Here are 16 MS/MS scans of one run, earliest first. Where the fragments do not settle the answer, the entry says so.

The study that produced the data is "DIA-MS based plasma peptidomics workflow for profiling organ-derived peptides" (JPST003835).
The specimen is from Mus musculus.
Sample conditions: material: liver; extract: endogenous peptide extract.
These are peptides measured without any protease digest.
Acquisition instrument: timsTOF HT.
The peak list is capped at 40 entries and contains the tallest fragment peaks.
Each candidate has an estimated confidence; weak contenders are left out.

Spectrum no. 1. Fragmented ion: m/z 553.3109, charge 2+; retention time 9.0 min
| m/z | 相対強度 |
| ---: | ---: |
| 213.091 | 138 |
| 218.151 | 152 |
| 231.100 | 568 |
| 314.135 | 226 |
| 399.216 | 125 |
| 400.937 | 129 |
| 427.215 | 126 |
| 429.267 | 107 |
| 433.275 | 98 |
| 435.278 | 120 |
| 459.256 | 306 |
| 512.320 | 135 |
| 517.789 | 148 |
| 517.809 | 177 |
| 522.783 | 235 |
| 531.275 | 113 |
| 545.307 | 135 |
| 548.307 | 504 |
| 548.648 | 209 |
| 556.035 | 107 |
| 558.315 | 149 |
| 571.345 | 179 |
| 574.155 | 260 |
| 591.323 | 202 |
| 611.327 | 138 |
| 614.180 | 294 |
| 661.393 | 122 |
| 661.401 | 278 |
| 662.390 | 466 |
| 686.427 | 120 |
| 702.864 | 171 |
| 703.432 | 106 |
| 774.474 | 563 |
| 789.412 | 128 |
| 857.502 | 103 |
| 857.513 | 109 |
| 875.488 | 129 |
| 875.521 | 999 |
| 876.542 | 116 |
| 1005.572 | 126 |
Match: TETIIDKSKA
Probability correct: 99%
Modifications: none
Theoretical neutral mass: 1104.6027 Da
Marked peaks:
218.151,y2
231.100,b2
314.135,b3-H2O
427.215,b4-H2O
433.275,y4
459.256,internal DKSK
531.275,y5-NH3
548.307,y5
558.315,b5
661.393,y6
774.474,y7
857.513,y8-H2O
875.521,y8

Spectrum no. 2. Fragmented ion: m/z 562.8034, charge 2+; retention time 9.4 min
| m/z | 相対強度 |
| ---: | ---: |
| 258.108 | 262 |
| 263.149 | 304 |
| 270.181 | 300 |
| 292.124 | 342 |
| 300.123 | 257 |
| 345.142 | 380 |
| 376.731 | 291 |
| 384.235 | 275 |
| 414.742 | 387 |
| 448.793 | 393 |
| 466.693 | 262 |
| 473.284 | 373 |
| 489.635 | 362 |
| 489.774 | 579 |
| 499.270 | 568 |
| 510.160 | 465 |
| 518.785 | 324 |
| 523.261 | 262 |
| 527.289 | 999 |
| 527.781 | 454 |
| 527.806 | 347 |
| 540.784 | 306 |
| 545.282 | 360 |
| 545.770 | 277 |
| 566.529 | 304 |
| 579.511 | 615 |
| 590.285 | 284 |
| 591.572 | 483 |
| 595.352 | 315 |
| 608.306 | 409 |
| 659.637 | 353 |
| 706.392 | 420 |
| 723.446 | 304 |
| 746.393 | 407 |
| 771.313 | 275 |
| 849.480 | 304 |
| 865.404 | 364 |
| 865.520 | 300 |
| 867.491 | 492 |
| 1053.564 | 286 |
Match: AGESGKSTFLK
Probability correct: 99%
Modifications: none
Theoretical neutral mass: 1123.5873 Da
Marked peaks:
258.108,b3
345.142,b4
489.774,y9-H2O^2
527.289,y10^2
595.352,y5
723.446,y6
849.480,y8-H2O
865.404,b9
867.491,y8
1053.564,y10

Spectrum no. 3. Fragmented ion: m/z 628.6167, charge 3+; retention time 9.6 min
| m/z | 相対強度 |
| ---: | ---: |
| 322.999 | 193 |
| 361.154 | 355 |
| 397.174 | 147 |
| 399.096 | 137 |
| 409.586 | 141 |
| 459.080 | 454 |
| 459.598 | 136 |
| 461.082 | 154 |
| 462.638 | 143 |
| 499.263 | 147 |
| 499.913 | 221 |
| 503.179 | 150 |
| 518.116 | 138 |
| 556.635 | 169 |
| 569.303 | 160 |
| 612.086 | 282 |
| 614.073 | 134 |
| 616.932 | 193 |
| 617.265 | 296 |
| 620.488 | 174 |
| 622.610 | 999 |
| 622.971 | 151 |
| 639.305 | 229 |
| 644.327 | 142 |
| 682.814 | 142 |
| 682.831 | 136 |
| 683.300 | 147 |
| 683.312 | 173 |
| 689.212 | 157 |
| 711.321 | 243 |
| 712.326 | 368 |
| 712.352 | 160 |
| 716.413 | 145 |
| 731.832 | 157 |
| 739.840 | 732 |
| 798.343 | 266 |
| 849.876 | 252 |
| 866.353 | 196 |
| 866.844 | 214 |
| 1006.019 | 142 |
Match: QGGYGGSSSSSSYGSGRRF
Probability correct: 90%
Modifications: none
Theoretical neutral mass: 1882.8194 Da
Marked peaks:
503.179,b6-NH3
622.610,prec-H2O^3
639.305,y12^2
682.814,y13^2
683.312,y13^2 13C
711.321,y14^2
739.840,y15^2
849.876,y17^2

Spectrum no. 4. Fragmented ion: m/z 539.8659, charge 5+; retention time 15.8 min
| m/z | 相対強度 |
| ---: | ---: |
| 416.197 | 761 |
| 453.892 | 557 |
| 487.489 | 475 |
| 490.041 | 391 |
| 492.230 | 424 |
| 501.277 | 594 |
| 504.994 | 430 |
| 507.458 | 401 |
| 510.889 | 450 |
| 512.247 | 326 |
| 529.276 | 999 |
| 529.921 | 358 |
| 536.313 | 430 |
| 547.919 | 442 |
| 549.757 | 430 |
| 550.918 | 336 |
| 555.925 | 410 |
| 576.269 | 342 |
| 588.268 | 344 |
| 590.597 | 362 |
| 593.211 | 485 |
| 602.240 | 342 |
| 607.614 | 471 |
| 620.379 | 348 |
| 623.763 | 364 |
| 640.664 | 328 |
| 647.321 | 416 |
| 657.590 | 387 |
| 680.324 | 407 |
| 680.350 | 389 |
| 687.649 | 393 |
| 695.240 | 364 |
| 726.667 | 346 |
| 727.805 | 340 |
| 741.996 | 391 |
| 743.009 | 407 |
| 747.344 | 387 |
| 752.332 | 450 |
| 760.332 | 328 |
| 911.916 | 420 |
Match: SDRGIPDGHRHMNGYGSHTFKLVN
Probability correct: 60%
Marked peaks:
416.197,b4
501.277,a5
512.247,b5-NH3
529.276,b5
620.379,y5
680.324,b12^2

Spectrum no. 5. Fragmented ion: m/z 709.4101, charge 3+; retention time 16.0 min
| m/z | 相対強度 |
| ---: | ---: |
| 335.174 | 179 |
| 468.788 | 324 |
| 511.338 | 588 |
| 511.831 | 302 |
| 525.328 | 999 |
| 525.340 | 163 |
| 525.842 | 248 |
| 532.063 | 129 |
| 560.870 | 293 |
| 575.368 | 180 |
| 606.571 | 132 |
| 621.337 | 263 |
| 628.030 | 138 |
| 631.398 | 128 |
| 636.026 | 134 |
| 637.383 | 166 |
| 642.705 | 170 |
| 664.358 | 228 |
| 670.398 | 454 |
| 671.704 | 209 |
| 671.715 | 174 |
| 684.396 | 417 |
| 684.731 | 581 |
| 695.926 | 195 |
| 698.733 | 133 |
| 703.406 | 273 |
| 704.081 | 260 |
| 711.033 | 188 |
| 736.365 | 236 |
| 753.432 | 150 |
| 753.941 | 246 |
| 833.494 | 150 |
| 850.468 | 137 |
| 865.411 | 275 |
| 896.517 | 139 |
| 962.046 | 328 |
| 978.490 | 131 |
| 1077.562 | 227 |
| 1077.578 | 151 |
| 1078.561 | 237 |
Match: LSVKAKTAHIVLEDGTKMKG
Probability correct: 90%
Modifications: none
Theoretical neutral mass: 2125.1929 Da
Marked peaks:
335.174,y3
468.788,b9^2
525.328,b10^2
621.337,y6
631.398,b12^2
664.358,y12^2
671.715,y19^3
695.926,b13^2
703.406,prec-H2O^3
736.365,y7
753.432,b14^2
865.411,y8
896.517,b17^2
962.046,b18^2
978.490,y9
1077.562,y10
1078.561,y10 13C

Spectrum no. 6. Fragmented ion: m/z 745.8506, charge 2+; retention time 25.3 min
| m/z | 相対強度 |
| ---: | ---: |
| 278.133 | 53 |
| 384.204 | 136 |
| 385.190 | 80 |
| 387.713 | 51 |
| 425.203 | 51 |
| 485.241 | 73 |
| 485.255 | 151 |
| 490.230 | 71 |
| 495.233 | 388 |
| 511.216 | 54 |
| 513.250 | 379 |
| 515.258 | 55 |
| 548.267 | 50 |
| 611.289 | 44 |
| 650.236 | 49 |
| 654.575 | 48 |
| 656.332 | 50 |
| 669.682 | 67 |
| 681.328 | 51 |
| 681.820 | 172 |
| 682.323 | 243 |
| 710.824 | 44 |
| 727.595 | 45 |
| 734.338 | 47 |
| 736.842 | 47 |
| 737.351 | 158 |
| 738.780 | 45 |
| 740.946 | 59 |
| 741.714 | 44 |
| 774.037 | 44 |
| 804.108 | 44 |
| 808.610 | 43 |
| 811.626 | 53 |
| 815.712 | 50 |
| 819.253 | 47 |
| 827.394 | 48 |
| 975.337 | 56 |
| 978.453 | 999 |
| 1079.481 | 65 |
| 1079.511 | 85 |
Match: AGPWTPEAAVEHPE
Probability correct: 90%
Modifications: none
Theoretical neutral mass: 1489.6838 Da
Marked peaks:
385.190,internal PWT
485.255,a5
495.233,b5-H2O
511.216,y4
513.250,b5
611.289,internal PWTPE
681.328,y6
681.820,y12^2
682.323,internal PWTPEA
734.338,y7-H2O
736.842,prec-H2O^2
737.351,prec-NH3^2
978.453,y9
1079.511,y10

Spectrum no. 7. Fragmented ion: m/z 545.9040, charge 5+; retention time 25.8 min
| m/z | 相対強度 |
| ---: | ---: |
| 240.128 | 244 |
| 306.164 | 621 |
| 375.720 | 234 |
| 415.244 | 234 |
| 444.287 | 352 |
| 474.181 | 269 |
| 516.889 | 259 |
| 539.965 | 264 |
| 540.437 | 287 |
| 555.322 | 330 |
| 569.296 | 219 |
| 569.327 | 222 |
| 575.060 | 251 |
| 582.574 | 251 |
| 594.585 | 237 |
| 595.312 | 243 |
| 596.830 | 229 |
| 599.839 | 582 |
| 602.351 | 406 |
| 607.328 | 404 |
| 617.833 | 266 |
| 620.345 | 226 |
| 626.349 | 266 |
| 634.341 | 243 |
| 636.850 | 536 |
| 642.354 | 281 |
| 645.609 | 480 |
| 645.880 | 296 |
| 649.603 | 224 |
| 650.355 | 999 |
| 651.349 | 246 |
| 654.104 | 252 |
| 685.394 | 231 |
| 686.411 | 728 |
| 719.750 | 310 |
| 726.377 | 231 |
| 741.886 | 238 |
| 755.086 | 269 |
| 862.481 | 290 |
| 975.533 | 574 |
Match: FWTKTLPQKIQELKGSQDKHAEL
Probability correct: 35%
Marked peaks:
306.164,a2
415.244,b10^3
650.355,y17^3
741.886,y13^2
862.481,y15^2

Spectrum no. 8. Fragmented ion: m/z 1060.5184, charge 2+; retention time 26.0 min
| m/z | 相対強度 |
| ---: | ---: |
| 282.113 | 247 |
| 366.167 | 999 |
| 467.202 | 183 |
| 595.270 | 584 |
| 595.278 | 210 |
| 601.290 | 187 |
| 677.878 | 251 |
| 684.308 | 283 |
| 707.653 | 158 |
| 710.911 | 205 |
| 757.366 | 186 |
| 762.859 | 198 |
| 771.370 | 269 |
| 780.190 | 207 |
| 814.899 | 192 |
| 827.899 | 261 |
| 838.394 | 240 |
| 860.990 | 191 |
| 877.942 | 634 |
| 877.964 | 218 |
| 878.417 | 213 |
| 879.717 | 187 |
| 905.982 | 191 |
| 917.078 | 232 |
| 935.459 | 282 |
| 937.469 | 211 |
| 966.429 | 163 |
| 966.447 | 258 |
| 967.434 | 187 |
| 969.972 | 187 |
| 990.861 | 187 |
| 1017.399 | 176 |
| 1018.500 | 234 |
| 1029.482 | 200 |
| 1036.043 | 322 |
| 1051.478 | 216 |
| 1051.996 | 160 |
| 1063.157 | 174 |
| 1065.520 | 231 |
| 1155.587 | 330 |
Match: RQVADEGDALVAGGVSQTPSY
Probability correct: 90%
Modifications: none
Theoretical neutral mass: 2119.0182 Da
Marked peaks:
366.167,y3
595.270,y5
838.394,y8
877.942,b18^2
966.447,y10
969.972,b20^2
1051.996,prec-NH3^2
1065.520,y11

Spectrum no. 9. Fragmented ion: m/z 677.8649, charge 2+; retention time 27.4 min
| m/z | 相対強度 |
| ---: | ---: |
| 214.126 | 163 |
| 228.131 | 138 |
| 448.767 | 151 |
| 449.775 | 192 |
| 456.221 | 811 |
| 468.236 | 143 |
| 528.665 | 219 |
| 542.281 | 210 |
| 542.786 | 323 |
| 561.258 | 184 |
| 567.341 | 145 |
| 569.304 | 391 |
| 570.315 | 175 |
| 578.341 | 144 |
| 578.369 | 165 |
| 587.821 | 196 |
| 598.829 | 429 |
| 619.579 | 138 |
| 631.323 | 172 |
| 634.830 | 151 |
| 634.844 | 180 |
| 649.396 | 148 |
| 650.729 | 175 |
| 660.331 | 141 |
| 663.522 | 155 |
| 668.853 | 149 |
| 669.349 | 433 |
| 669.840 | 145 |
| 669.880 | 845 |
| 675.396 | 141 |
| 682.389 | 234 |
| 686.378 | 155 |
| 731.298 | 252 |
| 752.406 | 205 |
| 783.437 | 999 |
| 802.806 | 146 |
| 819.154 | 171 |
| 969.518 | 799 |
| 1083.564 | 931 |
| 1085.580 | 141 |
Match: SAINWTLIHGDK
Probability correct: 99%
Modifications: none
Theoretical neutral mass: 1353.7041 Da
Marked peaks:
456.221,y4
542.281,y9^2
569.304,y5
598.829,y10^2
668.853,prec-H2O^2
669.349,prec-NH3^2
682.389,y6
783.437,y7
969.518,y8
1083.564,y9

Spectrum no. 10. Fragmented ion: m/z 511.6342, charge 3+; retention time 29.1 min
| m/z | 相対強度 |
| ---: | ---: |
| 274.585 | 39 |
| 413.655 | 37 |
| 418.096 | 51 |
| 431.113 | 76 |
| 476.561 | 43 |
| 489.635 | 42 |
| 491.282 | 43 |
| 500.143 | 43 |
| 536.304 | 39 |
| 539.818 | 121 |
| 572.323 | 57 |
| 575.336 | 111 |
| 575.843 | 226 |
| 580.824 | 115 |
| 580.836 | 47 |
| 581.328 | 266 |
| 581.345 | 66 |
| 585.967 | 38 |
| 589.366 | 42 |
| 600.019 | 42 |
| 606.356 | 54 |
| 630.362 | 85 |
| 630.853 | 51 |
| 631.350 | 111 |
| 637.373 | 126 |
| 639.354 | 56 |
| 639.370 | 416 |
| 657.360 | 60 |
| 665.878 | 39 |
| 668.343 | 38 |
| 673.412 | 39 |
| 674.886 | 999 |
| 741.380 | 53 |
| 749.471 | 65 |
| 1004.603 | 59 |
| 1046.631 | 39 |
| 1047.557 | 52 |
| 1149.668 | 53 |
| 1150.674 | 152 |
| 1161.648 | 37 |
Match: AIAQAESLRYKLLG
Probability correct: 90%
Modifications: none
Theoretical neutral mass: 1531.8722 Da
Marked peaks:
539.818,y9^2
575.336,y10^2
630.362,y11-H2O^2
630.853,y11-NH3^2
639.370,y11^2
665.878,y12-H2O^2
674.886,y12^2
749.471,y6
1149.668,y10

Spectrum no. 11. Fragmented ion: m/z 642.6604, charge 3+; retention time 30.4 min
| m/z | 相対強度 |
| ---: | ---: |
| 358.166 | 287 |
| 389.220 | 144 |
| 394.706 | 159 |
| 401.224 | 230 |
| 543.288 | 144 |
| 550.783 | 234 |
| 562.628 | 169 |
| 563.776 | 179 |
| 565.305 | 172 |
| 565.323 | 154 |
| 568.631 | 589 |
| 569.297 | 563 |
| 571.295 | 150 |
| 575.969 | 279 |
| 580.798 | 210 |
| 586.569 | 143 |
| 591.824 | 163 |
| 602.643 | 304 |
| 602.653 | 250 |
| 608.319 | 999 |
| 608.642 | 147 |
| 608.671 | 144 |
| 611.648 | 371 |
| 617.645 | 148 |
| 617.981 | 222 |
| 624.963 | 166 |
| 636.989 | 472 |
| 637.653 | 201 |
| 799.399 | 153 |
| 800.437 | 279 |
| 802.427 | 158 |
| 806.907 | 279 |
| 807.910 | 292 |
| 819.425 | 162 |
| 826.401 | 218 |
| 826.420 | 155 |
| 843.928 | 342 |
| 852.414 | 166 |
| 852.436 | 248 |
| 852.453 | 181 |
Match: AELHLVHWNPKYNTFG
Probability correct: 90%
Modifications: none
Theoretical neutral mass: 1924.9584 Da
Marked peaks:
389.220,internal PKY
550.783,b9^2
563.776,y9^2
575.969,y14^3
636.989,prec-NH3^3
800.437,b7
806.907,y13^2
826.401,y7
843.928,b14-NH3^2
852.436,b14^2

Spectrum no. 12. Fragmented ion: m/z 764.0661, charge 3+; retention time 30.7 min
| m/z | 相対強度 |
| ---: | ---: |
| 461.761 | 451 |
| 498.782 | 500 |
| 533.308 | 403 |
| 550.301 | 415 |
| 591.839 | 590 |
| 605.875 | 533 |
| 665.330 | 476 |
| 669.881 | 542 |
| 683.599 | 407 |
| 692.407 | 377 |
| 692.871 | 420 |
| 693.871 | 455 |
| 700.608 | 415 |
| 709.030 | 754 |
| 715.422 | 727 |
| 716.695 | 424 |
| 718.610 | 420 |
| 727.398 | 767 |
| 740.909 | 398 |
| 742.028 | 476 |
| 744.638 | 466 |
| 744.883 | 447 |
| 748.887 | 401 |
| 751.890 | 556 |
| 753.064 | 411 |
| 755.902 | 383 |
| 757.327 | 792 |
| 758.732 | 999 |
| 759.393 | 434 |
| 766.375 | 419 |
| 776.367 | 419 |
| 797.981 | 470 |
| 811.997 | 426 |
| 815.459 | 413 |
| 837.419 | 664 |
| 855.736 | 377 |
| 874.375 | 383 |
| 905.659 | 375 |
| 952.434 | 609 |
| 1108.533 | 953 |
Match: QRTNPKGTISVGVDATDLFDR
Probability correct: 90%
Modifications: none
Theoretical neutral mass: 2289.1713 Da
Marked peaks:
498.782,b9^2
550.301,y4
591.839,b11^2
665.330,y5
669.881,b13^2
727.398,b14^2
766.375,y6
837.419,y7
952.434,y8
1108.533,y10

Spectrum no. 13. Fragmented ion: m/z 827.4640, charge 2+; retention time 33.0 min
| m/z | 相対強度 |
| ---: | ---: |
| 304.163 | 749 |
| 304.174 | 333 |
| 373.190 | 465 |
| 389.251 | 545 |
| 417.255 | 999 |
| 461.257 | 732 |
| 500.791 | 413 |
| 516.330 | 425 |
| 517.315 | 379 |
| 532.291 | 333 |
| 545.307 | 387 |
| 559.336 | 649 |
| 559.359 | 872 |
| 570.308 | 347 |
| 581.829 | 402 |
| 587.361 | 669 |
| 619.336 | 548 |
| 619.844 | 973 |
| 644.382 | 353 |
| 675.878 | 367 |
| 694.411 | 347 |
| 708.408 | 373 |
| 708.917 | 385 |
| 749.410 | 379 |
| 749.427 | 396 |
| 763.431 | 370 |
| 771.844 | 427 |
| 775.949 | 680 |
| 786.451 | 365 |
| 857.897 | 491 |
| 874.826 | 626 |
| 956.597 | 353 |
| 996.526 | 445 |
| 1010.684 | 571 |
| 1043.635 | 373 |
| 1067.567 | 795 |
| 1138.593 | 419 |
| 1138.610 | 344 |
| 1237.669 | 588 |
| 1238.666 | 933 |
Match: GVFIVAAKRTPFGAYG
Probability correct: 99%
Modifications: none
Theoretical neutral mass: 1652.9039 Da
Marked peaks:
304.163,b3
373.190,internal PFGA
417.255,b4
559.359,a6
587.361,b6
619.336,y12^2
644.382,b12^2
675.878,y13^2
708.408,b14^2
749.410,y14^2
996.526,y9
1043.635,b10
1067.567,y10
1138.593,y11
1237.669,y12

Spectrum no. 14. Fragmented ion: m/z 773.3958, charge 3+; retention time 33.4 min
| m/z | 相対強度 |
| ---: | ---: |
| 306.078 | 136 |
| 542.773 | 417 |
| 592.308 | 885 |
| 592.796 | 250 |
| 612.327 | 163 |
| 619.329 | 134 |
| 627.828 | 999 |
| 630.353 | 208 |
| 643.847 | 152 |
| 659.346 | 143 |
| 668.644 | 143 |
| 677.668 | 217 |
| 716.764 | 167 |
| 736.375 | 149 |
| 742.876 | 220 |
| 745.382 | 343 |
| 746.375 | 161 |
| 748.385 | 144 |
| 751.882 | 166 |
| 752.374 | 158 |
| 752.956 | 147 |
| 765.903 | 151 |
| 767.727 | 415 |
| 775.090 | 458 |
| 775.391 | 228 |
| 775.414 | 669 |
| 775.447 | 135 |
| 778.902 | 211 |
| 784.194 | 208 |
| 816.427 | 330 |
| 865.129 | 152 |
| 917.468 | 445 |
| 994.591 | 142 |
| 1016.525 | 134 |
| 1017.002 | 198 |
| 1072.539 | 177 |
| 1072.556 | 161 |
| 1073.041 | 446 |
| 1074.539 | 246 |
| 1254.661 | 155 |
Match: NAEGARTTPSVVAFTADGERLVG
Probability correct: 90%
Modifications: none
Theoretical neutral mass: 2317.1662 Da
Marked peaks:
542.773,b11^2
592.308,b12^2
627.828,b13^2
630.353,y6
742.876,b15-H2O^2
745.382,y7
751.882,b15^2
767.727,prec-NH3^3
816.427,y8
917.468,y9
1072.539,b21^2
1073.041,b21^2 13C

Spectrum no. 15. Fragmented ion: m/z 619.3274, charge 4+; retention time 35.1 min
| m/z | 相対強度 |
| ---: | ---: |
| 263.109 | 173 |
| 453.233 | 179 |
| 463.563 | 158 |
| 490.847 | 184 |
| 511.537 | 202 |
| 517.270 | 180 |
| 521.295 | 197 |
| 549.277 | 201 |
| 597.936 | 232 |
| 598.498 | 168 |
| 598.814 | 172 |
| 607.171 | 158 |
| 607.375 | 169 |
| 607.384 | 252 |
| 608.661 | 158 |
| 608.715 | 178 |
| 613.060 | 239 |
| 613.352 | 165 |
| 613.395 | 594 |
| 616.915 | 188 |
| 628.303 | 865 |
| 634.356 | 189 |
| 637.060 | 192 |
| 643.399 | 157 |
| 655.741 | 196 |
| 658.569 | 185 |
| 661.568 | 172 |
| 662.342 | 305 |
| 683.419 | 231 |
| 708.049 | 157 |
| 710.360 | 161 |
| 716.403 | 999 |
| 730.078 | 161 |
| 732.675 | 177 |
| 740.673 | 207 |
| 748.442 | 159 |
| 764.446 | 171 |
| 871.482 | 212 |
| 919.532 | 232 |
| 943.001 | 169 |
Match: DAAKNQVAMNPTNTVFDAKRLIG
Probability correct: 60%
Marked peaks:
628.303,b6
710.360,b7-NH3
716.403,y13^2
919.532,y8

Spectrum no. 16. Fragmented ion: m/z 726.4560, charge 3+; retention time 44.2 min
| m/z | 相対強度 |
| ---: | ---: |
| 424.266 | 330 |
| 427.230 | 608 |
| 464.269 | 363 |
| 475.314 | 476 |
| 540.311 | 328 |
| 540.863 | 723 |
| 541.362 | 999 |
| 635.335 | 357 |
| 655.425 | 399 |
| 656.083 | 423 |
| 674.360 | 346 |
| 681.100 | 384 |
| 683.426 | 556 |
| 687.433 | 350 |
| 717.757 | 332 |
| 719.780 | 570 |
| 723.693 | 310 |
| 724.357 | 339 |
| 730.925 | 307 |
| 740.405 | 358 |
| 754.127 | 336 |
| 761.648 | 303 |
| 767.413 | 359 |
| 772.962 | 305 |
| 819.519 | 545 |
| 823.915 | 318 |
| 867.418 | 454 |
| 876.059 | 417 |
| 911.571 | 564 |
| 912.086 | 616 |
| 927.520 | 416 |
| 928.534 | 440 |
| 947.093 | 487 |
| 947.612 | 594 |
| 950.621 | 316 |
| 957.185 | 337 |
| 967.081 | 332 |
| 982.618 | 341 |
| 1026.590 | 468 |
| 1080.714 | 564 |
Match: GGVAAAISKTAVAPIERVKLLL
Probability correct: 90%
Modifications: none
Theoretical neutral mass: 2176.3307 Da
Marked peaks:
427.230,b6
464.269,b11^2
540.311,b7
540.863,y9^2
819.519,y15^2
876.059,y16^2
911.571,y17^2
927.520,b11
947.093,y18^2
967.081,b20^2
982.618,y19^2
1026.590,b12
1080.714,y9